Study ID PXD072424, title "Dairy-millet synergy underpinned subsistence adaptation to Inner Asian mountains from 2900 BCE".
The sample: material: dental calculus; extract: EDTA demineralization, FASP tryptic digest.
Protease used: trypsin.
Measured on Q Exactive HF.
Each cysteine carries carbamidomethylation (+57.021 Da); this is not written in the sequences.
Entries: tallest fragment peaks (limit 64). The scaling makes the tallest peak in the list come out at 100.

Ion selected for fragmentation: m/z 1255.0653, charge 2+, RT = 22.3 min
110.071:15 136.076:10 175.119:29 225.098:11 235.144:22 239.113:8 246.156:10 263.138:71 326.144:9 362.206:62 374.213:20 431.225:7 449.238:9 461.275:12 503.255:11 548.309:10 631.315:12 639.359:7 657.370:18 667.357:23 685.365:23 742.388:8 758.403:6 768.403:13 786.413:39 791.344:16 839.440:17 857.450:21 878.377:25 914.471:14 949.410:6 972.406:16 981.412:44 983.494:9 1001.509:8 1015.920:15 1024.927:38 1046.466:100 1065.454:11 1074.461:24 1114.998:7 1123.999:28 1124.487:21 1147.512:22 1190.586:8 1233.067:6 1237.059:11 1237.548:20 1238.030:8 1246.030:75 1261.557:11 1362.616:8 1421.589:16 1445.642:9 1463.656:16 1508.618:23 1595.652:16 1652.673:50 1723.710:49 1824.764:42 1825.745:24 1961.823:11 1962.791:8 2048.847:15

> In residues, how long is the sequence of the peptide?
It has 23 residues.

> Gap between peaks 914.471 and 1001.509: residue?
The distance between the peaks is 87.038, which fits the residue mass of serine (S), 87.032.

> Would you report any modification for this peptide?
Yes, the peptide bears deamidation on Q20.

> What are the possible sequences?
YVVVSHTAGSSCNTPASCQQ(+0.98)QAR (strong, 90%)

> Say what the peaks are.
y(1) +R 175.119, y(2) +A 246.156, y(3) +Q 374.213, y(4) +Q(+0.98) 503.255, y(5) +Q 631.315, y(6) +C 791.344, y(7) +S 878.377, y(8) +A 949.410, y(9) +P 1046.466, y(10) +T 1147.512, y(11) +N 1261.557, y(12) +C 1421.589, y(13) +S 1508.618, y(14) +S 1595.652, y(15) +G 1652.673, y(16) +A 1723.710, y(17) +T 1824.764, y(18) +H 1961.823, y(18)²⁺ 981.412, y(19) +S 2048.847, y(19)²⁺ 1024.927, y(20)²⁺ +V 1074.461, y(21)²⁺ +V 1123.999, b(2) +YV 263.138, b(3) +V 362.206, b(4) +V 461.275, b(5) +S 548.309, b(6) +H 685.365, b(7) +T 786.413, b(8) +A 857.450, b(9) +G 914.471, b(10) +S 1001.509, b(13) +SCN 1362.616, b(14) +T 1463.656, y(18)-H2O²⁺ 972.406, y(19)-H2O²⁺ 1015.920, y(20)-H2O²⁺ 1065.454, y(21)-H2O²⁺ 1114.998, b(6)-H2O 667.357, b(7)-H2O 768.403, b(8)-H2O 839.440, b(10)-H2O 983.494, b(14)-H2O 1445.642, a(2) 235.144, a(6) 657.370, int SH 225.098, int HT 239.113, int SHT 326.144, imm H 110.071, imm Y 136.076

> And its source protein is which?
Peptidoglycan recognition protein 1 (PGLYRP1, O75594), residues 56 to 78.

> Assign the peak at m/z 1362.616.
mz=1362.616; ion=b(13); description=the first 13 residues (YVVVSHTAGSSCN), charge 1+

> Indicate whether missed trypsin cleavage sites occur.
None.

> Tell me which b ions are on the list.
b2, b3, b4, b5, b6, b7, b8, b9, b10, b13 and b14.